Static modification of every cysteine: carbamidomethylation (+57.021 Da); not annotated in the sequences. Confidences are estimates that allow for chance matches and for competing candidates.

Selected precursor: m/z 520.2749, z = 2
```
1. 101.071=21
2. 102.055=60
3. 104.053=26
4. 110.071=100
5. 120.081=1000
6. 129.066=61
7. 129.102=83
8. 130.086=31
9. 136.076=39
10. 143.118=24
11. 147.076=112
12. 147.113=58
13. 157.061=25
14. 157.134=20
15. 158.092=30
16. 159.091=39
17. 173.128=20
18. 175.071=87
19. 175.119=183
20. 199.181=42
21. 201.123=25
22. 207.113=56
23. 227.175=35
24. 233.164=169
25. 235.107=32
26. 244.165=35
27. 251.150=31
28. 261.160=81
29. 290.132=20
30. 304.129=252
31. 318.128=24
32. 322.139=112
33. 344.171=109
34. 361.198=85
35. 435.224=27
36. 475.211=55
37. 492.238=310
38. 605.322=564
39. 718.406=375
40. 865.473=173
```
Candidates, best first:
#1 SSFLIMWR (prob. 99%)
Modified residues: none | Formula: C49H74N12O11S | Theoretical neutral mass: 1038.5321 Da | Explained intensity: 87% | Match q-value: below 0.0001 | Protein: Vacuolar protein-sorting-associated protein 25 (VPS25, Q9BRG1) | Position in protein: 95-102 | Protein's organism: Homo sapiens | Order not fixed by the main ion series: none
Fragment matches:
imm M 104.053
imm F 120.081
a2 147.076
b2-H2O 157.061
y1-NH3 158.092
imm W 159.091
b2 175.071
y1 175.119
internal LI-CO 199.181
internal SF-CO 207.113
internal LI 227.175
internal FL-CO 233.164
internal SF 235.107
internal FL 261.160
internal MW-CO 290.132
b3-H2O 304.129
internal MW 318.128
b3 322.139
y2-NH3 344.171
y2 361.198
b4 435.224
y3-NH3 475.211
y3 492.238
y4 605.322
y5 718.406
y6 865.473

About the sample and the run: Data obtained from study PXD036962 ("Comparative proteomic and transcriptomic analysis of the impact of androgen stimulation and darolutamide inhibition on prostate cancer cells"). Sample origin: Homo sapiens. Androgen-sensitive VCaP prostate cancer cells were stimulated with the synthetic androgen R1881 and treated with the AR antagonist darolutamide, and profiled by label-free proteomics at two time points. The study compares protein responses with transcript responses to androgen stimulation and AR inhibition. The sample: strain: VCaP; material: prostate cancer cell line. Peptides were produced with trypsin as the protease. Instrument: Q Exactive Plus; fragmentation: HCD.